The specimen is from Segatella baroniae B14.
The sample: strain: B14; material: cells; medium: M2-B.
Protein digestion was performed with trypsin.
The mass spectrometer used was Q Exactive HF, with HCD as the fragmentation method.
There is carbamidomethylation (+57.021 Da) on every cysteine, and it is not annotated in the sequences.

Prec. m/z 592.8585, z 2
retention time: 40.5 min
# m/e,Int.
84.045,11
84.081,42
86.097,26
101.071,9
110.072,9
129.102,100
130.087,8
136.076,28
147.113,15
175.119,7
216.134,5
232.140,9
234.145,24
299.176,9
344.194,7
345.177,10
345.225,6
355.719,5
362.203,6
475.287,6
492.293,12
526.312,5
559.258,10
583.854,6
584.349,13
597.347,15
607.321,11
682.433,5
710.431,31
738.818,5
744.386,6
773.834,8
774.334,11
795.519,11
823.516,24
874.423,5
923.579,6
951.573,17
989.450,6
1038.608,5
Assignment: RAAQVALLQSK
How sure: high
Chemical formula: C51H93N17O15; Monoisotopic mass: 1183.7037 Da; Error: -1.1 ppm; Cleavages seen: 6 of 10; Protein match: Multidrug resistance protein, FusA/NodT family (PBR_1678, D8DVS0); Protein's organism: Segatella baroniae; Neutral mass: 1183.702 Da; Stretches of unproven order: R1-V5
Peak labels:
mz,ion
147.11,y1
234.15,y2
362.20,y3
475.29,y4
526.31,b5
597.35,b6
299.18,b6^2
710.43,b7
355.72,b7^2
823.52,b8
951.57,b9
1038.61,b10
129.10,y1-H2O
130.09,y1-NH3
216.13,y2-H2O
344.19,y3-H2O
345.18,y3-NH3
682.43,a7
795.52,a8
923.58,a9
583.85,precursor-H2O^2
584.35,precursor-NH3^2
84.05,Q-NH3 immonium
84.08,K-NH3 immonium
86.10,L/I immonium
101.07,Q immonium